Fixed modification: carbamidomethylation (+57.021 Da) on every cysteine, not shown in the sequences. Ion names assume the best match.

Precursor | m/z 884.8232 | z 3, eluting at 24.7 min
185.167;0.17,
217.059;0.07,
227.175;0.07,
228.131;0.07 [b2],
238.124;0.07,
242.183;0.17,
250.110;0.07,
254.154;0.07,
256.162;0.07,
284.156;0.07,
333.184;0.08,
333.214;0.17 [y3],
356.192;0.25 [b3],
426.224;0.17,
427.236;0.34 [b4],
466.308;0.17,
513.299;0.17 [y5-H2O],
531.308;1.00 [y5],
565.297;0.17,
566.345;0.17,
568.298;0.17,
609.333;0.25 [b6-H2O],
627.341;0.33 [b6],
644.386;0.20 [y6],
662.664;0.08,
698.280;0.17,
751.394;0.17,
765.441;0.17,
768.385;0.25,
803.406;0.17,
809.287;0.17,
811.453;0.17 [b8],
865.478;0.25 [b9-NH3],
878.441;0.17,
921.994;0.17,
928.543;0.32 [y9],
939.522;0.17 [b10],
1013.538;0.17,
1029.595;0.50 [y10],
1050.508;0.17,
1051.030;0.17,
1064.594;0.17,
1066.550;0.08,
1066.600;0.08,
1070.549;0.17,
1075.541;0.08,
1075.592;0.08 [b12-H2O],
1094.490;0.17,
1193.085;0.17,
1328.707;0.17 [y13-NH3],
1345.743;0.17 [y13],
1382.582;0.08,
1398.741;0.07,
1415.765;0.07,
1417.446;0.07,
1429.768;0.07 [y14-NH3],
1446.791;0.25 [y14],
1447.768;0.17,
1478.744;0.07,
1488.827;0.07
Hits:
1) LNQATVIAAGPGITNTTTGQVIPTSVK - 99%
Calculated mass: 2651.4494 Da | Matched intensity: 48% | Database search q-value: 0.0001 | Observed mass: 2651.448 Da | Order taken from the database: L1-N2, T5-V6, I7-A8, A9-G10, P11-I13, N15-T17, G19-V21, P23-T24, S25-K27

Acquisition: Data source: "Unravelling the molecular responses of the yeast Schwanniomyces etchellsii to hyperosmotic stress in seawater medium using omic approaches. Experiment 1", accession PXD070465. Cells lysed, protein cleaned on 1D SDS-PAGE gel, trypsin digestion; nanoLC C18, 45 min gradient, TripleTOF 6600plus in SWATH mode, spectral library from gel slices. Recorded for this sample: organism: Schwanniomyces etchellsii; strain: CECT 11406; material: yeast cells. The digesting enzyme was trypsin. Analysis was carried out on TripleTOF 6600+.